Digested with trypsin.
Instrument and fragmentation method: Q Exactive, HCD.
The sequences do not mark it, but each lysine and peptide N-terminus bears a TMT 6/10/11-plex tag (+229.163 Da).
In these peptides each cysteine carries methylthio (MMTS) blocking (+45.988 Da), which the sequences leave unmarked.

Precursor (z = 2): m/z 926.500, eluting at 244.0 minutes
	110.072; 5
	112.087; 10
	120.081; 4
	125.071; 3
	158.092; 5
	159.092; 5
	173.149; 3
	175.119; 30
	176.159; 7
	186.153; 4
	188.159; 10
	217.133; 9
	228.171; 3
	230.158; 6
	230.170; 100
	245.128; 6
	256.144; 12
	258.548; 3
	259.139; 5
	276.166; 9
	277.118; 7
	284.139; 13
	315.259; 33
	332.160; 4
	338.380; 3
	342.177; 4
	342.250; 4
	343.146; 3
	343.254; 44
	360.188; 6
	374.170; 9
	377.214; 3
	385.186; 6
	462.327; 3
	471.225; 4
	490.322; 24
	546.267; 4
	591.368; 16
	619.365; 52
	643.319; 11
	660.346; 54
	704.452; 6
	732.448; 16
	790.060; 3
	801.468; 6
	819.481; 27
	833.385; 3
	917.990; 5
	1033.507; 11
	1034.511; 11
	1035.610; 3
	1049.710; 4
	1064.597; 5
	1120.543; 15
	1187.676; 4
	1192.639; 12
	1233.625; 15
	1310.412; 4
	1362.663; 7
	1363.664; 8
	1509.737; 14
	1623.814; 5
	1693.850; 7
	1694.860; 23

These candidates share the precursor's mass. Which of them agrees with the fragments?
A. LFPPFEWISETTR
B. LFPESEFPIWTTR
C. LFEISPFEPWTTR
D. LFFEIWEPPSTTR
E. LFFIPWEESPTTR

C

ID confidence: confident, 99%
Ion assignments: 112.087 R-NH3 immonium | 120.081 F immonium | 158.092 y1-NH3 | 159.092 W immonium | 175.119 y1 | 217.133 int(PF-CO) | 230.170 tag ion | 245.128 int(PF) | 256.144 int(PW-CO) | 259.139 y2-NH3 | 276.166 y2 | 277.118 int(FE) | 284.139 int(PW) | 315.259 a1 | 332.160 int(SPF) | 343.254 b1 | 360.188 y3-NH3 | 374.170 int(PFE) | 377.214 y3 | 385.186 int(PWT) | 462.327 a2 | 471.225 int(PFEP) | 490.322 b2 | 546.267 y4-NH3 | 591.368 a3 | 619.365 b3 | 643.319 y5-NH3 | 660.346 y5 | 704.452 a4 | 732.448 b4 | 801.468 b5-H2O | 819.481 b5 | 917.990 prec-NH3²⁺ | 1033.507 y8 | 1034.511 y8 M+1 | 1120.543 y9 | 1192.639 b8 | 1233.625 y10 | 1362.663 y11 | 1363.664 y11 M+1 | 1509.737 y12